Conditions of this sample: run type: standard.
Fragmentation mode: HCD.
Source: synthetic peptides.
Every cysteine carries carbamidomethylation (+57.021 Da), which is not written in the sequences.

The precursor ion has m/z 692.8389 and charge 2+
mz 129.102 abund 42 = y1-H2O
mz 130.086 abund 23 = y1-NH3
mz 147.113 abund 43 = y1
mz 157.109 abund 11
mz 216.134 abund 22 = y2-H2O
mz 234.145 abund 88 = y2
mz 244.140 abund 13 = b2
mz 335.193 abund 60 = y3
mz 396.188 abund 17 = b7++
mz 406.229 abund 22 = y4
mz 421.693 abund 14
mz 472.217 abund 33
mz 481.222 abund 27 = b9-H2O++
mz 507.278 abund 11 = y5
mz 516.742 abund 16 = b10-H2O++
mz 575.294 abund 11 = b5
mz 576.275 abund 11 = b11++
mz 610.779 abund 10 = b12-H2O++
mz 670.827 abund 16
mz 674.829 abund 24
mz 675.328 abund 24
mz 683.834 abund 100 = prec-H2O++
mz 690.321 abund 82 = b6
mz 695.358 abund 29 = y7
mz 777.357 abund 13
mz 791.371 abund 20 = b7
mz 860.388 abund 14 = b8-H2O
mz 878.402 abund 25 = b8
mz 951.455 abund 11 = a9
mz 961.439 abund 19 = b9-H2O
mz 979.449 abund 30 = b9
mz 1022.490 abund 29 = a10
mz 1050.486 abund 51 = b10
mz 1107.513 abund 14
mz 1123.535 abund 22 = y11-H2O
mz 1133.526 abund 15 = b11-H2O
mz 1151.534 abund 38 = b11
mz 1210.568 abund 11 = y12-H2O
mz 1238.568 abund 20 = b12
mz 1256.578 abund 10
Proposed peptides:
1. RSPSFDTSTATSK [confident]
PTMs: none
Calculated monoisotopic mass: 1383.6630 Da
Precursor error: +0.2 ppm